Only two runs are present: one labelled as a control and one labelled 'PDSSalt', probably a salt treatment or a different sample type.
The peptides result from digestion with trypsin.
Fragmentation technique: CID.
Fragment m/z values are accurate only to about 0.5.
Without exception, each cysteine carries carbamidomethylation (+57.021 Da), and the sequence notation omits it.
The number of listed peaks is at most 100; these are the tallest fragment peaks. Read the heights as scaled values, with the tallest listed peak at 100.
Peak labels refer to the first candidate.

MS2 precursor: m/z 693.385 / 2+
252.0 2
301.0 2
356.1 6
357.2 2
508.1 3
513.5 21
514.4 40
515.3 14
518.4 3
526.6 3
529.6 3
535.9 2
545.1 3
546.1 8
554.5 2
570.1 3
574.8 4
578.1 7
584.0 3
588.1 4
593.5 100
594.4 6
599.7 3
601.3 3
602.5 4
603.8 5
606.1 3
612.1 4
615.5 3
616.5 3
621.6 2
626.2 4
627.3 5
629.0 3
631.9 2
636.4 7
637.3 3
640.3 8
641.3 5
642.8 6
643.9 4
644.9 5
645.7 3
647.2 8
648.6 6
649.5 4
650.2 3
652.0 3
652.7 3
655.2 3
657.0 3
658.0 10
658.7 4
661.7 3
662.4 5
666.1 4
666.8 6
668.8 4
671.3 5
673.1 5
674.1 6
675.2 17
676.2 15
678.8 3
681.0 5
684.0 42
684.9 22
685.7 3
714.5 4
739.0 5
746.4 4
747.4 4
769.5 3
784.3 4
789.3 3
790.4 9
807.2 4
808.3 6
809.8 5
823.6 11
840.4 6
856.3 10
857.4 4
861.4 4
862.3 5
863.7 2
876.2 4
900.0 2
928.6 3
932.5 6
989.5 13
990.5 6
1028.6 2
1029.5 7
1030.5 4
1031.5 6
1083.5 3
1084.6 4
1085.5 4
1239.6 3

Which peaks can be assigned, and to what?
647.2 is y6 | 746.4 is y7 +V | 932.5 is y9 +GE | 989.5 is y10 +G | 593.5 is y12²⁺ +PV | 640.3 is b7 | 840.4 is b9 +VT | 1239.6 is b13 | 684.0 is precursor-H2O²⁺ | 990.5 is y10 isotope

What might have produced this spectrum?
LSPVGGEVTGTQLK
Estimated probability: 0.99

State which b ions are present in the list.
b7, b9 and b13.

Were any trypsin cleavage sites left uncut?
Missed sites: 0.